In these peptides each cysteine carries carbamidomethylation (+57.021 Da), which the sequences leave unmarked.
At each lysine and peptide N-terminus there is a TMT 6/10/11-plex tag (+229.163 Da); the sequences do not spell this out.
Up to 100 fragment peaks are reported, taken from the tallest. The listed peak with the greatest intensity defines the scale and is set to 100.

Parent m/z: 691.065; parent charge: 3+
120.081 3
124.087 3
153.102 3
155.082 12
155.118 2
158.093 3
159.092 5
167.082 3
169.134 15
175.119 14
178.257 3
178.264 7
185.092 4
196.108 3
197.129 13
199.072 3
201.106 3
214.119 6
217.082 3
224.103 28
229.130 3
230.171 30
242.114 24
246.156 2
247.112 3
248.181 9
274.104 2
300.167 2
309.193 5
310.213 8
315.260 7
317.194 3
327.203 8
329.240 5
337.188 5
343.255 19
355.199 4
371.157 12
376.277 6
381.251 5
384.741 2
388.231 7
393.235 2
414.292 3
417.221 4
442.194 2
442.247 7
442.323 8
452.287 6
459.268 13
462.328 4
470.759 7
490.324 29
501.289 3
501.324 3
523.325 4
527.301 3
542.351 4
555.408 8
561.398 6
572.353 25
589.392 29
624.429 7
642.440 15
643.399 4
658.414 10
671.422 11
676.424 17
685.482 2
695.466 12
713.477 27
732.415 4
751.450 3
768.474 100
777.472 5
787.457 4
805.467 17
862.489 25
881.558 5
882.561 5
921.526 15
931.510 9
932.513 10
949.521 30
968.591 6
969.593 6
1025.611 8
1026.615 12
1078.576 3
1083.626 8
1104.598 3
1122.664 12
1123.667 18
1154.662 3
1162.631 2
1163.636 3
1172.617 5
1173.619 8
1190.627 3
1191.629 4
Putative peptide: LFVSEGSPGSLPVLAAAAR
Probability correct: 99%
Formula: C91[13C]4H156N23[15N]O27 | Calculated monoisotopic mass: 2070.1676 Da | Intensity explained: 73% | Bond coverage: 18 of 18 | Protein: Methionine--tRNA ligase, cytoplasmic (Mars1, G3HW44) | Position in protein: 3-21 | Residues the ladder does not order: none
Fragment ions:
ion	m/z
y1	175.119
y2	246.156
y3	317.194
y4	388.231
y5	459.268
y6	572.353
y7	671.422
y8	768.474
y8++	384.741
y9	881.558
y10	968.591
y11	1025.611
y12	1122.664
b1	343.255
b2	490.324
b3	589.392
b4	676.424
b5	805.467
b6	862.489
b7	949.521
b10	1190.627
y1-NH3	158.093
y2-NH3	229.130
y3-NH3	300.167
y8-NH3	751.450
b4-H2O	658.414
b5-H2O	787.457
b7-H2O	931.510
b10-H2O	1172.617
a1	315.260
a2	462.328
a3	561.398
a5	777.472
a7	921.526
a10	1162.631
int. PG	155.082
int. SP-H2O	167.082
int. PV-CO	169.134
int. SP	185.092
int. PV	197.129
int. SE-H2O	199.072
int. AAA	214.119
int. SE	217.082
int. GSP-H2O	224.103
int. GSP	242.114
int. SEG	274.104
int. LPV	310.213
int. LAAA	327.203
int. PGSL	355.199
int. EGSP	371.157
int. PVLA	381.251
int. PVLAA	452.287
int. PVLAAA	523.325
imm F	120.081
whole tag	230.171
y9 isotope	882.561
b7-H2O isotope	932.513
y10 isotope	969.593
a10 isotope	1163.636

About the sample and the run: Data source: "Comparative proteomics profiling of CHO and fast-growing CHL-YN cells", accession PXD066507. In terms of species, the sample is from Cricetulus griseus. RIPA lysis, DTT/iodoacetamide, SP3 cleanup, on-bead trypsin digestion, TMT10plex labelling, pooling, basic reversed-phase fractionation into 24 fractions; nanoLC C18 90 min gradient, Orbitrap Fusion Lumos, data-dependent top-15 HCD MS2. Conditions of this sample: tmt channels: CHO-K1-IgG cells, CHL-YN-IgG cells, lung tissue (triplicates); fraction: 24. The proteins were cleaved with trypsin. Precursors were fragmented using HCD; instrument: Orbitrap Fusion Lumos.